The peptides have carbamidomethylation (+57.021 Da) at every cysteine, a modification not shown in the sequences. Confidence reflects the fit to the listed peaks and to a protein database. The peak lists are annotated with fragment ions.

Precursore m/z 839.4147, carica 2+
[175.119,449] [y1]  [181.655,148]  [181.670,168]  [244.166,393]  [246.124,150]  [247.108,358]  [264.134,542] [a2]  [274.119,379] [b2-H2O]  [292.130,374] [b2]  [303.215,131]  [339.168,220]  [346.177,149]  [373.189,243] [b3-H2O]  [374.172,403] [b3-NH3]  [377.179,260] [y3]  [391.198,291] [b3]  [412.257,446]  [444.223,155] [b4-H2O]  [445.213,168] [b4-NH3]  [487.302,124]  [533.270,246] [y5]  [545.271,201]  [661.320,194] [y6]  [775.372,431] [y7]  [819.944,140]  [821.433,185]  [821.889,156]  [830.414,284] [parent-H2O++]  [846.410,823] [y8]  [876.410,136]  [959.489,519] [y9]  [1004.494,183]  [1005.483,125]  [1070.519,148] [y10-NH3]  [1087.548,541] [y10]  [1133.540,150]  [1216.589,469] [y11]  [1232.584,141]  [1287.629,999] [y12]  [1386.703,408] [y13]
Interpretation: QYVAEQLANQGVSDR, probability 0.99
Modified residues: none
Elemental formula: C70H112N22O26
Calculated monoisotopic mass: 1676.8118 Da
Bond coverage: 11 of 14
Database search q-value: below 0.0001
From protein: Possible conserved protein CpsA (cpsA, O06347)
Location: 157-171
Taxon: Mycobacterium tuberculosis
Observed mass: 1676.815 Da
Residues the ladder does not order: Q1-Y2, G11-V12, S13-D14

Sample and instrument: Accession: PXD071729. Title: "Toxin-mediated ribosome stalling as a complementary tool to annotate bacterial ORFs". The analysed material came from Mycobacterium tuberculosis H37Rv. Proteins were digested with trypsin. Instrument: Orbitrap Eclipse.